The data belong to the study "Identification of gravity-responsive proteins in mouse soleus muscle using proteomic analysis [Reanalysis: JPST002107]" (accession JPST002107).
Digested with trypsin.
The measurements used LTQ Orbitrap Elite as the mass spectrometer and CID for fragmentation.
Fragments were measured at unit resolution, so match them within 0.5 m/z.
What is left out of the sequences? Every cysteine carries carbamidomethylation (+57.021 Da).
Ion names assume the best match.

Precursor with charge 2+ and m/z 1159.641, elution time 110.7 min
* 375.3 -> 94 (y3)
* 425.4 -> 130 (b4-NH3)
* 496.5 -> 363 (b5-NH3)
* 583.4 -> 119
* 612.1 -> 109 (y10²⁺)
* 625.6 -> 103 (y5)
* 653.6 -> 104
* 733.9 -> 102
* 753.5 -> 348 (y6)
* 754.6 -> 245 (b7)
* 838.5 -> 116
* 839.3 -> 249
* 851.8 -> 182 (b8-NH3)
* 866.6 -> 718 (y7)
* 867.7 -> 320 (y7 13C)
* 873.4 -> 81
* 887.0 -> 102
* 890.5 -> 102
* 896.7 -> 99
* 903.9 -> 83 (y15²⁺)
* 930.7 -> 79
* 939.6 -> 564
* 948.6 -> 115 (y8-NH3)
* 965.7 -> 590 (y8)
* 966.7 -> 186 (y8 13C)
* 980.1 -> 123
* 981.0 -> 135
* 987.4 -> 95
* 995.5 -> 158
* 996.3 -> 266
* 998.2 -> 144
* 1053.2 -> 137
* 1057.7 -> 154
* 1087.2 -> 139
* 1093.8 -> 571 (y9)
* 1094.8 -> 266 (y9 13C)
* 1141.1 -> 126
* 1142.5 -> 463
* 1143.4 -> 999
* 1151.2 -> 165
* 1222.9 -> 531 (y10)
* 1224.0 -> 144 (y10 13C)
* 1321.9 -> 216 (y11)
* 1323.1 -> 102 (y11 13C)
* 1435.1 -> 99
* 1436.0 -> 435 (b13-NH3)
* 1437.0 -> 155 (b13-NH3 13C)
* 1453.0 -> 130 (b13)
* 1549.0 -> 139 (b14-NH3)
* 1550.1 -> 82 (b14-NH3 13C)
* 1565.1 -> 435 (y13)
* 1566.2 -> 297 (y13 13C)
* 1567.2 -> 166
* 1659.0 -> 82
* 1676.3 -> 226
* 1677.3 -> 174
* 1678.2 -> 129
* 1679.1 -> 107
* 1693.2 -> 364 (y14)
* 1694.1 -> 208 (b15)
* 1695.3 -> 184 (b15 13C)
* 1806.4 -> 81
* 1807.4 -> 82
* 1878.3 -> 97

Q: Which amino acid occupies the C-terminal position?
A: Arginine (R).

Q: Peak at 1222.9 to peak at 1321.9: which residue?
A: The distance between the peaks is 99.0, which fits the residue mass of valine (V), 99.1.

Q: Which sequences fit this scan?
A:
* QSILAIQNEVEKVIQSYSIR 0.99